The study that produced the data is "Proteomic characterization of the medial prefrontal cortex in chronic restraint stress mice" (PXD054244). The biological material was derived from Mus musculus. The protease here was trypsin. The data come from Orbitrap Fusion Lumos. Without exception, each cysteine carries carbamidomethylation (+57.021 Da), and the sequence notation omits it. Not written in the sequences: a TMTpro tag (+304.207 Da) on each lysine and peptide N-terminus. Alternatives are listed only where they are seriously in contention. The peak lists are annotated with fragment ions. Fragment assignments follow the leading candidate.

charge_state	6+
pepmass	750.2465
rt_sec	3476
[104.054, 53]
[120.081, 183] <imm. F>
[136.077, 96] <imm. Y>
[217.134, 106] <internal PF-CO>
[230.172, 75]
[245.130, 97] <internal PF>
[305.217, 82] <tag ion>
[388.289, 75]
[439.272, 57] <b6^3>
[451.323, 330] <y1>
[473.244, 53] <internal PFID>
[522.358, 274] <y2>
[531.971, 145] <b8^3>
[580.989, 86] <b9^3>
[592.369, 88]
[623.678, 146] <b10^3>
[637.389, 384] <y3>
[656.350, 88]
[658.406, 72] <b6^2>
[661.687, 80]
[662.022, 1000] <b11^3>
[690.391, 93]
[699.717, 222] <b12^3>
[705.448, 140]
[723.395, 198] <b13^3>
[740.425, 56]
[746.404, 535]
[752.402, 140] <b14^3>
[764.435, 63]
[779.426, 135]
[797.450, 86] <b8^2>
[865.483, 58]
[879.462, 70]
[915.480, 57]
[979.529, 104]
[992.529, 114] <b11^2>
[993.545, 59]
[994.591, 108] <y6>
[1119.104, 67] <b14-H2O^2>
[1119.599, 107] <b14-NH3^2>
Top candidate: VKVENHYDFQDIASVVALTQTYATAEPFIDAK, fairly high, 90%
Formula: C187[13C]21H322N42[15N]6O61
Explained intensity: 69%
Bond coverage: 12 of 31
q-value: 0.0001
Protein match: Synapsin-2 (Syn2, Q64332)
Neutral mass: 4495.435 Da
Order taken from the database: V1-H6, Y7-D8, V15-E26, P27-I29